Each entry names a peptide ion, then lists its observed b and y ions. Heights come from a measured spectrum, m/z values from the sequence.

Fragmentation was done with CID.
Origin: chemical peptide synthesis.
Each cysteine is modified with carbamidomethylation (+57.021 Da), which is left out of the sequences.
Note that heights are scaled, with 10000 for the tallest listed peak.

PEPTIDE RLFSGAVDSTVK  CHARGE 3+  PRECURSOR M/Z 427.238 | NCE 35
m/z = 147.113 | RelativeIntensity = 600 | ann = y1
m/z = 209.134 | RelativeIntensity = 100 | ann = b3++
m/z = 217.634 | RelativeIntensity = 400 | ann = y4++
m/z = 246.181 | RelativeIntensity = 300 | ann = y2
m/z = 270.192 | RelativeIntensity = 100 | ann = b2
m/z = 275.148 | RelativeIntensity = 200 | ann = y5++
m/z = 281.161 | RelativeIntensity = 200 | ann = b5++
m/z = 316.679 | RelativeIntensity = 2700 | ann = b6++
m/z = 324.682 | RelativeIntensity = 4399 | ann = y6++
m/z = 347.229 | RelativeIntensity = 400 | ann = y3
m/z = 360.200 | RelativeIntensity = 1200 | ann = y7++
m/z = 366.214 | RelativeIntensity = 7100 | ann = b7++
m/z = 388.711 | RelativeIntensity = 700 | ann = y8++
m/z = 417.261 | RelativeIntensity = 2800 | ann = b3
m/z = 432.227 | RelativeIntensity = 100 | ann = y9++
m/z = 434.261 | RelativeIntensity = 1100 | ann = y4
m/z = 467.243 | RelativeIntensity = 400 | ann = b9++
m/z = 504.293 | RelativeIntensity = 700 | ann = b4
m/z = 505.761 | RelativeIntensity = 100 | ann = y10++
m/z = 517.767 | RelativeIntensity = 300 | ann = b10++
m/z = 549.288 | RelativeIntensity = 10000 | ann = y5
m/z = 561.314 | RelativeIntensity = 3401 | ann = b5
m/z = 562.303 | RelativeIntensity = 1000 | ann = y11++
m/z = 567.301 | RelativeIntensity = 1000 | ann = b11++
m/z = 632.352 | RelativeIntensity = 7300 | ann = b6
m/z = 648.356 | RelativeIntensity = 4299 | ann = y6
m/z = 719.393 | RelativeIntensity = 400 | ann = y7
m/z = 731.420 | RelativeIntensity = 300 | ann = b7

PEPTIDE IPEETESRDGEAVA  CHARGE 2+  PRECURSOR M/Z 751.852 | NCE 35
m/z = 340.187 | RelativeIntensity = 300 | ann = b3
m/z = 389.203 | RelativeIntensity = 200 | ann = y4
m/z = 446.225 | RelativeIntensity = 200 | ann = y5
m/z = 469.229 | RelativeIntensity = 300 | ann = b4
m/z = 471.730 | RelativeIntensity = 400 | ann = b8++
m/z = 517.741 | RelativeIntensity = 200 | ann = y10++
m/z = 529.243 | RelativeIntensity = 400 | ann = b9++
m/z = 557.754 | RelativeIntensity = 600 | ann = b10++
m/z = 561.251 | RelativeIntensity = 100 | ann = y6
m/z = 570.277 | RelativeIntensity = 500 | ann = b5
m/z = 622.276 | RelativeIntensity = 2000 | ann = b11++
m/z = 646.784 | RelativeIntensity = 2200 | ann = y12++
m/z = 657.794 | RelativeIntensity = 9399 | ann = b12++
m/z = 695.310 | RelativeIntensity = 5200 | ann = y13++
m/z = 699.320 | RelativeIntensity = 1801 | ann = b6
m/z = 707.328 | RelativeIntensity = 10000 | ann = b13++
m/z = 717.353 | RelativeIntensity = 600 | ann = y7
m/z = 786.352 | RelativeIntensity = 100 | ann = b7
m/z = 804.385 | RelativeIntensity = 1400 | ann = y8
m/z = 933.427 | RelativeIntensity = 1000 | ann = y9
m/z = 942.453 | RelativeIntensity = 800 | ann = b8
m/z = 1034.475 | RelativeIntensity = 1100 | ann = y10
m/z = 1057.480 | RelativeIntensity = 800 | ann = b9
m/z = 1114.501 | RelativeIntensity = 200 | ann = b10
m/z = 1163.517 | RelativeIntensity = 700 | ann = y11
m/z = 1243.544 | RelativeIntensity = 800 | ann = b11
m/z = 1292.560 | RelativeIntensity = 700 | ann = y12
m/z = 1314.581 | RelativeIntensity = 1700 | ann = b12
m/z = 1389.613 | RelativeIntensity = 200 | ann = y13

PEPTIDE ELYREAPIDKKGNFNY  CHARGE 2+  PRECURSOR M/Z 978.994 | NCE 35
m/z = 544.275 | RelativeIntensity = 200 | ann = b9++
m/z = 562.298 | RelativeIntensity = 500 | ann = b4
m/z = 598.309 | RelativeIntensity = 100 | ann = y10++
m/z = 614.257 | RelativeIntensity = 200 | ann = y5
m/z = 672.370 | RelativeIntensity = 600 | ann = b11++
m/z = 691.341 | RelativeIntensity = 1100 | ann = b5
m/z = 700.880 | RelativeIntensity = 300 | ann = b12++
m/z = 742.352 | RelativeIntensity = 1899 | ann = y6
m/z = 757.902 | RelativeIntensity = 800 | ann = b13++
m/z = 762.378 | RelativeIntensity = 2400 | ann = b6
m/z = 776.399 | RelativeIntensity = 200 | ann = y13++
m/z = 831.436 | RelativeIntensity = 1899 | ann = b14++
m/z = 857.931 | RelativeIntensity = 500 | ann = y14++
m/z = 859.431 | RelativeIntensity = 200 | ann = b7
m/z = 870.447 | RelativeIntensity = 6499 | ann = y7
m/z = 888.457 | RelativeIntensity = 3401 | ann = b15++
m/z = 914.473 | RelativeIntensity = 1000 | ann = y15++
m/z = 972.515 | RelativeIntensity = 300 | ann = b8
m/z = 985.474 | RelativeIntensity = 300 | ann = y8
m/z = 1087.542 | RelativeIntensity = 10000 | ann = b9
m/z = 1195.611 | RelativeIntensity = 1400 | ann = y10
m/z = 1215.637 | RelativeIntensity = 1500 | ann = b10
m/z = 1266.648 | RelativeIntensity = 500 | ann = y11
m/z = 1343.732 | RelativeIntensity = 2000 | ann = b11
m/z = 1395.690 | RelativeIntensity = 200 | ann = y12
m/z = 1400.753 | RelativeIntensity = 200 | ann = b12

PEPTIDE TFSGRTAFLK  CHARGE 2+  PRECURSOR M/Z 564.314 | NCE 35
m/z = 249.123 | RelativeIntensity = 1000 | ann = b2
m/z = 260.197 | RelativeIntensity = 1600 | ann = y2
m/z = 275.143 | RelativeIntensity = 100 | ann = b5++
m/z = 336.155 | RelativeIntensity = 200 | ann = b3
m/z = 361.185 | RelativeIntensity = 200 | ann = b7++
m/z = 396.740 | RelativeIntensity = 200 | ann = y7++
m/z = 407.265 | RelativeIntensity = 1000 | ann = y3
m/z = 434.719 | RelativeIntensity = 100 | ann = b8++
m/z = 440.256 | RelativeIntensity = 2700 | ann = y8++
m/z = 478.302 | RelativeIntensity = 300 | ann = y4
m/z = 491.261 | RelativeIntensity = 500 | ann = b9++
m/z = 513.790 | RelativeIntensity = 1700 | ann = y9++
m/z = 549.278 | RelativeIntensity = 800 | ann = b5
m/z = 579.350 | RelativeIntensity = 700 | ann = y5
m/z = 650.326 | RelativeIntensity = 400 | ann = b6
m/z = 721.363 | RelativeIntensity = 1801 | ann = b7
m/z = 792.473 | RelativeIntensity = 1000 | ann = y7
m/z = 868.431 | RelativeIntensity = 7002 | ann = b8
m/z = 879.505 | RelativeIntensity = 6899 | ann = y8
m/z = 981.515 | RelativeIntensity = 10000 | ann = b9